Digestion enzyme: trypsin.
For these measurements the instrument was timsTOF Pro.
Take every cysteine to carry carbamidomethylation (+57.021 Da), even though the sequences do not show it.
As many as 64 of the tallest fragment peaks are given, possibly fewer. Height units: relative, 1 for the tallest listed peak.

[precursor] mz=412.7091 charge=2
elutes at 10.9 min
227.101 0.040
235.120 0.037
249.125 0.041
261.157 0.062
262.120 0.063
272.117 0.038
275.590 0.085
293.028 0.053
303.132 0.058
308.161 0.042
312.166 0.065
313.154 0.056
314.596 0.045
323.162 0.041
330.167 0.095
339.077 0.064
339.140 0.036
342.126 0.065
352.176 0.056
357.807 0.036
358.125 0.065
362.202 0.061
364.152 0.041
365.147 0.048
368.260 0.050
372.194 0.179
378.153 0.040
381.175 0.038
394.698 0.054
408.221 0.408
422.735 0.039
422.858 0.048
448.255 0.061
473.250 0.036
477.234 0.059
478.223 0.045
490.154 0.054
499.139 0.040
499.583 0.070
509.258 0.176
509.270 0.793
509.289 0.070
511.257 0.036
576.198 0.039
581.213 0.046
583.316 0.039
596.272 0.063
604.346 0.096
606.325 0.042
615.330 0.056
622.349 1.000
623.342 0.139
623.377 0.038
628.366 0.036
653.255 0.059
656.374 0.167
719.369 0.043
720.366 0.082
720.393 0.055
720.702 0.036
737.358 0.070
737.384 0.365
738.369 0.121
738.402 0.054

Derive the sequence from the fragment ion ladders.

Precursor record: m/z 412.7091 | charge 2+ | neutral mass 823.404 Da.

y series | from C-terminus | start H2O + H+ (19.018):
y2 261.157: +242.139 = maybe E + L/I, or K + N; order not shown
y3 408.221: +147.064 = F
y4 509.270: +101.049 = T
y5 622.349: +113.079 = L/I
y6 737.384: +115.035 = D
From the final y ion to the whole peptide (MH+): 87.03 = S

The steps fix SDLTF<gap 242.139>, where a mass stands for residues that they leave open. L stands for leucine or isoleucine, which have the same mass.

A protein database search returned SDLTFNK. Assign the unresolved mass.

242.139: NK, 242.138 by calculation
Whole peptide: calculated 823.408 Da, measured 823.404.

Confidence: 98%
Assignments:
622.349: y5
509.270: y4
408.221: y3
737.384: y6
604.346: y5-H2O
330.167: int. DLT
720.366: y6-NH3
261.157: y2
477.234: int. DLTF
719.369: y6-H2O